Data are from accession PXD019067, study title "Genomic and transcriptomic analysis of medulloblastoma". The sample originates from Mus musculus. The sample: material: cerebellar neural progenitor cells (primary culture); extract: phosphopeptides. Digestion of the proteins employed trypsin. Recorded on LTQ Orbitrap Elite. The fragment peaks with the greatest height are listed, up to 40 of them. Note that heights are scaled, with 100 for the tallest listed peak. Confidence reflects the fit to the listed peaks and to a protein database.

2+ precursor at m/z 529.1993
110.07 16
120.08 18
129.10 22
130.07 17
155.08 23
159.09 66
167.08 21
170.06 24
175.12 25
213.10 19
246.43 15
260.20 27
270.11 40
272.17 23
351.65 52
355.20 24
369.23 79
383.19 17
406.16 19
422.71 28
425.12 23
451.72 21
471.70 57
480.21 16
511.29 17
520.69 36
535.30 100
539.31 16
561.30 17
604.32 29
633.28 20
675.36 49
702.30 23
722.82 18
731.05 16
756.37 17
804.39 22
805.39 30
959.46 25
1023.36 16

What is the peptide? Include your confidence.
WAS[+79.9663]PS[+79.9663]PPR - confident

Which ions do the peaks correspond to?
  175.12 y1 +R
  272.17 y2 +P
  369.23 y3 +P
  633.28 y5 +PS[+79.9663]
  425.12 b3 +WAS[+79.9663]
  535.30 y5-H3PO4
  702.30 y6-H3PO4
  351.65 y6-H3PO4(2+)
  480.21 prec-H3PO4(2+)
  520.69 prec-NH3(2+)
  159.09 imm W

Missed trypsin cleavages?
None present.

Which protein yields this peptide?
Zinc finger protein 318 (Znf318, Q99PP2), residues 67 to 74.

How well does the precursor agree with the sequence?
Using the theoretical m/z of 529.1988, one obtains an error of +0.9 ppm.

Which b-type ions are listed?
b3.